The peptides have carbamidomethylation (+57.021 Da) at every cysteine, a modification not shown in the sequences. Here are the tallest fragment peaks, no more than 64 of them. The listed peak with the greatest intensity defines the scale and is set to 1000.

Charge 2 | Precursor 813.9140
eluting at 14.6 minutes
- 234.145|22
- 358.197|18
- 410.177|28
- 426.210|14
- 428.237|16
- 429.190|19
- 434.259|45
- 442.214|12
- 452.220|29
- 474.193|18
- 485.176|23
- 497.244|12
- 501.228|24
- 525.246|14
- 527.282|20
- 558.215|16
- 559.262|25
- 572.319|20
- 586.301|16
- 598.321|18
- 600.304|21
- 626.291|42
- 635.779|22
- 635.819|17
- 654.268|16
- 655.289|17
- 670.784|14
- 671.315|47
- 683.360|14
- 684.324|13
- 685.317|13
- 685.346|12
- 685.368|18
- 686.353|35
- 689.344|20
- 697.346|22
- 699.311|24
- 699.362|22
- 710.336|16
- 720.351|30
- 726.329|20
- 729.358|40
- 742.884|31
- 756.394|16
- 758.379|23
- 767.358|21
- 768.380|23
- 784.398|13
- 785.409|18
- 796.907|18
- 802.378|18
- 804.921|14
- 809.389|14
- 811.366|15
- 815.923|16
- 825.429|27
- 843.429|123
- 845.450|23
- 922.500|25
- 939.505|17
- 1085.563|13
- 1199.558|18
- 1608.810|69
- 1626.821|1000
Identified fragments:
ion	m/z
y2	234.145
y4	434.259
y7	685.368
y8	756.394
y9	843.429
y11	1085.563
y12++	600.304
y13++	635.819
b4	428.237
b6	671.315
b7	784.398
b14++	697.346
y9-H2O	825.429
y10-NH3	939.505
y14-NH3++	720.351
b5-NH3	525.246
b7-NH3	767.358
prec-H2O++	804.921
prec	1626.821
internal GWAN	429.190
ID: LGWANELSAGGHTVSK - very strong
Chemical formula: C71H111N21O23
Monoisotopic mass: 1625.8162 Da
Backbone bonds with an ion: 9 of 15
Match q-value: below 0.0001
Protein's organism: Saccharomyces cerevisiae
Neutral mass: 1625.813 Da
Order taken from the database: L1-W3, G10-H12, T13-V14, S15-K16

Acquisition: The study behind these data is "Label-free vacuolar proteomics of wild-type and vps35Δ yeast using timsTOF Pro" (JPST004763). The sample derives from Saccharomyces cerevisiae. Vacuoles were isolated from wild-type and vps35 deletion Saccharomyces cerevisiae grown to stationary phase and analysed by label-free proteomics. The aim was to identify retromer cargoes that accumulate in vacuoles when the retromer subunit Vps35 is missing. Recorded for this sample: strain: BY4741; material: isolated vacuoles; genotype: vps35 deletion; time: stationary phase. Enzymatic digestion was performed using trypsin. Spectra were acquired on timsTOF Pro.